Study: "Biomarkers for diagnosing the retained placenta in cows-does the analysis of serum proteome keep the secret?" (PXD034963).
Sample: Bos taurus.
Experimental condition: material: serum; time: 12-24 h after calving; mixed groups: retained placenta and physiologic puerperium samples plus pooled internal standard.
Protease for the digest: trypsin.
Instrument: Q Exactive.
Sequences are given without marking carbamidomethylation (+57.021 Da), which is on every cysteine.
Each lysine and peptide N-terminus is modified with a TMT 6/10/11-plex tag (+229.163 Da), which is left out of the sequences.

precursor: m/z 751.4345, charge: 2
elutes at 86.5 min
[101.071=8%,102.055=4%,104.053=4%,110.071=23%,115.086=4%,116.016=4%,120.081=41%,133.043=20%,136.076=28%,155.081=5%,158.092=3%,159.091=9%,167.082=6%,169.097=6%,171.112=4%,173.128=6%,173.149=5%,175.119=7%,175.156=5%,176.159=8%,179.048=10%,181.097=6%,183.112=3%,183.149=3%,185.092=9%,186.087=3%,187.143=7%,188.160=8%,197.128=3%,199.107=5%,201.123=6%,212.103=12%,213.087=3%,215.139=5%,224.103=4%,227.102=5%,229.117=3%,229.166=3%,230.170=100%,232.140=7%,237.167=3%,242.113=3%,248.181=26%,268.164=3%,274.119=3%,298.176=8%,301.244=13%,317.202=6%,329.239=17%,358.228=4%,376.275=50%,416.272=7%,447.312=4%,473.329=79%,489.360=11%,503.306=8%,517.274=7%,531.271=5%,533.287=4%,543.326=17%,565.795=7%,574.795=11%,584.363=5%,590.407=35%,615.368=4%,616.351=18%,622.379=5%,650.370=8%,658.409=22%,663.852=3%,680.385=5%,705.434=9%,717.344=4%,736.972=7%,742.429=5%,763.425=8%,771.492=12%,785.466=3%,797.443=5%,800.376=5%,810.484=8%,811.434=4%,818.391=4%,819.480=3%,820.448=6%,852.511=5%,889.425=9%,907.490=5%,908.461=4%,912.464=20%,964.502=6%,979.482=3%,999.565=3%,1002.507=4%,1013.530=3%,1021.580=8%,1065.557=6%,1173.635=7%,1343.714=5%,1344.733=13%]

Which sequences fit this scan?
VSSFFN(deam)TLK
Match confidence: 0.99

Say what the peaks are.
whole tag = 230.17, y1 = 376.28, immonium F = 120.08, y3 = 590.41, b6 = 912.46, b1 = 329.24, a1 = 301.24, y2 = 489.36, y4 = 705.43, b4 = 650.37, b3 = 503.31, y8 = 1173.64, b2 = 416.27, prec-H2O++ = 742.43, a4 = 622.38, b5 = 797.44, y5 = 852.51, y6 = 999.57

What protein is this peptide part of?
Apolipoprotein A-IV (APOA4, Q32PJ2), residues 351 to 359.

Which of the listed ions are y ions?
y1, y2, y3, y4, y5, y6 and y8.

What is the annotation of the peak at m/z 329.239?
For m/z 329.239, the assignment is b1: the first residue (V), charge 1+.